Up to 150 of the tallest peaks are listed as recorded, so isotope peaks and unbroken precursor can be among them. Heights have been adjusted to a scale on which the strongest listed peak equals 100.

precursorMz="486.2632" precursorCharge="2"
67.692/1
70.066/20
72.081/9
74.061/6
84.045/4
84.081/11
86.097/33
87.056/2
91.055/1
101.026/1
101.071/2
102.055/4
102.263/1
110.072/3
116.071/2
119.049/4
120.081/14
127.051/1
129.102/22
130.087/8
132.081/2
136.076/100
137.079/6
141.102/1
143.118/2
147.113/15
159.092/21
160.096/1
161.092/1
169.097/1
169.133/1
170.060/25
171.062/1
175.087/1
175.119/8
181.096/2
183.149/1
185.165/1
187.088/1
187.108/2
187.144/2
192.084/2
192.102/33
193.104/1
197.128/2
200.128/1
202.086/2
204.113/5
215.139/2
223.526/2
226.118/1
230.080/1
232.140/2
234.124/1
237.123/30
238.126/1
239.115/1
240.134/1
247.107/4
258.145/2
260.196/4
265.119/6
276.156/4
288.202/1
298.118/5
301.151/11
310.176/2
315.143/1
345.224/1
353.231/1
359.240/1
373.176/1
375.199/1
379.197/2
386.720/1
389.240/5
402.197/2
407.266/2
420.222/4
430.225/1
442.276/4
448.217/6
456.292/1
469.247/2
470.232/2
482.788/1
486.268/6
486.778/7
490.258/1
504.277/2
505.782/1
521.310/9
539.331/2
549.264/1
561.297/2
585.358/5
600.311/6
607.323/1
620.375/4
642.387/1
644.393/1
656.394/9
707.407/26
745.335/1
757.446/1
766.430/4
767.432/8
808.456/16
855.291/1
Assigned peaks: 147.113 = y1+ +K | 260.196 = y2+ +L | 407.266 = y3+ +F | 521.310 = y4+ +N | 620.375 = y5+ +V | 707.407 = y6+ +S | 808.456 = y7+ +T | 265.119 = b2+ +YT | 129.102 = y1-H2O+ | 130.087 = y1-NH3+ | 504.277 = y4-NH3+ | 247.107 = b2-H2O+ | 237.123 = a2+ | 169.097 = internal SV-H2O | 187.108 = internal SV | 301.151 = internal SVN | 402.197 = internal TSVN | 448.217 = internal SVNF | 72.081 = imm(V) | 74.061 = imm(T) | 84.081 = imm(K-NH3) | 86.097 = imm(L/I) | 87.056 = imm(N) | 120.081 = imm(F) | 136.076 = imm(Y) | 137.079 = imm(Y) isotope | 238.126 = a2+ isotope
Peptide: YTSVNFLK
Confidence in the match: confident, 99%
PTMs: none
Elemental formula: C46H70N10O13
Calculated monoisotopic mass: 970.5124 Da
Mass error: -0.6 ppm
Matched intensity: 56%
Bonds covered: 7 of 7
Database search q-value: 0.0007
Measured neutral mass: 970.512 Da
Residues the ladder does not order: none

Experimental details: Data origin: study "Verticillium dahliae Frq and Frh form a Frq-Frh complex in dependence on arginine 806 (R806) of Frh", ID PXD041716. organism=Verticillium dahliae JR2. The sample: strain: JR2; material: mycelium; medium: simulated xylem medium; time: 2 days; extract: GFP pull-down eluate. Digestion: trypsin. The mass spectrometer was Q Exactive HF. Fragment m/z values are singly charged equivalents where a charge could be assigned, and as recorded otherwise.